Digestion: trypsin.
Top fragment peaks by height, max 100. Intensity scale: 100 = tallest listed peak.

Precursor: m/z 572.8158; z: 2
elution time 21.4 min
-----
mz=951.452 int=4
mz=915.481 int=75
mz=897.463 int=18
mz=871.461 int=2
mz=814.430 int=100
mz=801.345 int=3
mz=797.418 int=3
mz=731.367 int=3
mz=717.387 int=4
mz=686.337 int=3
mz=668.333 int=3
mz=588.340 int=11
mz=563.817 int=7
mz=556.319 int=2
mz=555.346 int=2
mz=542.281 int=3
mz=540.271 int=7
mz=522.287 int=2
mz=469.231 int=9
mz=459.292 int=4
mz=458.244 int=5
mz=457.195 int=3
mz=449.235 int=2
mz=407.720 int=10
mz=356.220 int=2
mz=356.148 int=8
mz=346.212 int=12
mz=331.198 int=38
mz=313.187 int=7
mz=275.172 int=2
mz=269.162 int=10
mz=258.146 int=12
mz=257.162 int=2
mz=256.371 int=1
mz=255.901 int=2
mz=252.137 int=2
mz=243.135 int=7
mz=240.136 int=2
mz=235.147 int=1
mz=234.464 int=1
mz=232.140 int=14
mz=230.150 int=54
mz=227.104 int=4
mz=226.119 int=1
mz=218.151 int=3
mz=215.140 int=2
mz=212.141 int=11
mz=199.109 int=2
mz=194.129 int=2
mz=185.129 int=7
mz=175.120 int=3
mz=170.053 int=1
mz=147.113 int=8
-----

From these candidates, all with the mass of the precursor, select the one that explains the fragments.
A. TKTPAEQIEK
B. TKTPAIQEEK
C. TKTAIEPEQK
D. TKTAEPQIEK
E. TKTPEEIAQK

Candidate E, TKTPEEIAQK. Matched b and y ions: 9 for A, 9 for B, 9 for C, 8 for D and 14 for E.

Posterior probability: 0.99
Fragment assignments: 814.430 -> y7; 915.481 -> y8; 230.150 -> b2; 331.198 -> b3; 897.463 -> y8-H2O; 258.146 -> y2-NH3; 346.212 -> y3; 212.141 -> b2-H2O; 588.340 -> y5; 407.720 -> y7²⁺; 469.231 -> internal PEEI; 147.113 -> y1; 356.148 -> internal PEE; 540.271 -> b5-NH3; 185.129 -> internal IA; 313.187 -> b3-H2O; 243.135 -> internal EI; 458.244 -> y8²⁺; 717.387 -> y6; 227.104 -> internal PE; 459.292 -> y4; 686.337 -> b6; 668.333 -> b6-H2O; 457.195 -> internal TPEE; 522.287 -> y9²⁺; 257.162 -> y2-H2O; 449.235 -> y8-H2O²⁺; 215.140 -> internal EI-CO; 275.172 -> y2; 199.109 -> internal TP